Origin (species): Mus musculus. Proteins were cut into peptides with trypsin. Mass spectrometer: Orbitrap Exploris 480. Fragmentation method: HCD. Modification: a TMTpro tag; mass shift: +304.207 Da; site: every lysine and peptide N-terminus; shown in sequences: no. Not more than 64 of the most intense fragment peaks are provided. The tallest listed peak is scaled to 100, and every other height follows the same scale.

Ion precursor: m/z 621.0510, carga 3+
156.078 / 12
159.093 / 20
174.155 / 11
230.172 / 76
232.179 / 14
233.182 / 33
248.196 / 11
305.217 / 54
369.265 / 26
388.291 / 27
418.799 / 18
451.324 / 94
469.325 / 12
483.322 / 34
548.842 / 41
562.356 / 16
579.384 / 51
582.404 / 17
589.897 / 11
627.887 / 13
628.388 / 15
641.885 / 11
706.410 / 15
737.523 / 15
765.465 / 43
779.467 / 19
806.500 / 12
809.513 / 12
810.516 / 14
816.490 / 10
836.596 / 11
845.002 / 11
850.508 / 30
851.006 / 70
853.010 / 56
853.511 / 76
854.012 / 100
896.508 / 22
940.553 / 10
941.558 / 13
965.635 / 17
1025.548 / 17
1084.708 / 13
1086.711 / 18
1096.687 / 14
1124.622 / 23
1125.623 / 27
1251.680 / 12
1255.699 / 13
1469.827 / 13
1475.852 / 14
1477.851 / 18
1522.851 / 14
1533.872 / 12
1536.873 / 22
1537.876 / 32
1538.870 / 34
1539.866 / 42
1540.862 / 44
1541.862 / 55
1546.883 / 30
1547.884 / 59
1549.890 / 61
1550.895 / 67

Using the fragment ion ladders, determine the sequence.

The neutral mass is 1860.131 Da for the 3+ precursor at m/z 621.0510.

y series from the C-terminal end, starting value H2O + H+ (19.018):
y1 451.324: +432.306 = K(+304.21)
y2 579.384: +128.060 = Q
y3 765.465: +186.081 = W
y4 896.508: +131.043 = M
y5 1025.548: +129.040 = E
y6 1124.622: +99.074 = V
The last y ion falls 736.52 short of MH+, which corresponds to K(+304.21) with the terminal +304.21

b ladder, starting at 1.007 for a proton, read from the N-terminus:
b1 737.523: +736.516 = K(+304.21) with the terminal +304.21
b2 836.596: +99.073 = V
b3 965.635: +129.039 = E
b4 1096.687: +131.052 = M
Subtract the last b ion from the whole peptide (MH+, less water): 746.44 = a gap that this step does not resolve

Matched to KVEMWQK, 1860.111 Da calc.

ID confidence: confident, 99%
Fragment assignments:
y1+ 451.324
tag ion 305.217
y2+ 579.384
y3+ 765.465
b4++ 548.842
b3++ 483.322
y6+ M+1 1125.623
b1++ 369.265
y6+ 1124.622
y4+ 896.508
imm(W) 159.093
b2++ 418.799
b3+ 965.635
y5+ 1025.548
y2-NH3+ 562.356
b1+ 737.523
b4+ 1096.687
b5++ 641.885
b2+ 836.596